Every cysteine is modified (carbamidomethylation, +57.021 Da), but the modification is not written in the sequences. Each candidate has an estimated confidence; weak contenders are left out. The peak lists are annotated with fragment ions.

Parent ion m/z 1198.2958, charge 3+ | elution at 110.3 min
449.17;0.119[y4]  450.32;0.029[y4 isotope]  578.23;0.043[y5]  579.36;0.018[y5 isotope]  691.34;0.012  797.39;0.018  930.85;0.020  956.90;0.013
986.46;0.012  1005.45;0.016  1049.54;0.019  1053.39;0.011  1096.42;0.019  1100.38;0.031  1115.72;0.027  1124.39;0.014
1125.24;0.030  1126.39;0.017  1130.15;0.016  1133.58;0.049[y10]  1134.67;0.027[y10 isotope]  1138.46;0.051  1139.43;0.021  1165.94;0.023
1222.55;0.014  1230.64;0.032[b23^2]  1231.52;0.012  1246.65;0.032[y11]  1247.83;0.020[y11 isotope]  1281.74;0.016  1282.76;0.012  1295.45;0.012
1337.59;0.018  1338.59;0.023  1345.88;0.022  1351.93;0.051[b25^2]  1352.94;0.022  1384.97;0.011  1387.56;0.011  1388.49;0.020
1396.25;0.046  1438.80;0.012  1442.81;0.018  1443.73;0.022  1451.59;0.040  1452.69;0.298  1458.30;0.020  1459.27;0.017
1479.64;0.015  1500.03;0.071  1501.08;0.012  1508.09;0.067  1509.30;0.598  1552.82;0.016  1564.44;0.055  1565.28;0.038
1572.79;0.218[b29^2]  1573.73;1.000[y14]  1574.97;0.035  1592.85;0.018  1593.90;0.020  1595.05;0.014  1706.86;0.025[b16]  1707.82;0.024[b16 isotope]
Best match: DNPAALKEQELAAQLNPESEVVLKNSIIEPGIY (confidence 90%)
PTMs: none; Formula: C159H258N40O54; Calculated monoisotopic mass: 3591.8672 Da; Mass error: -0.5 ppm; Bonds covered: 7 of 32; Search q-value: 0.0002; Species: Schizosaccharomyces pombe; Observed mass: 3591.866 Da; Order not shown by the fragments: D1-N16, P17-S19, E20-V22, K24-N25, S26-I28, P30-Y33

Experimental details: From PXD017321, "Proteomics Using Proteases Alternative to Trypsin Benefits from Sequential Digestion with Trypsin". This one is from Schizosaccharomyces pombe OY26. The sample: strain: oy26; material: whole cell lysate; extract: in-gel digest with AspN. Protease: Asp-N. Setup: LTQ Orbitrap Elite, CID. MS2 resolution: low (0.5 m/z tolerance).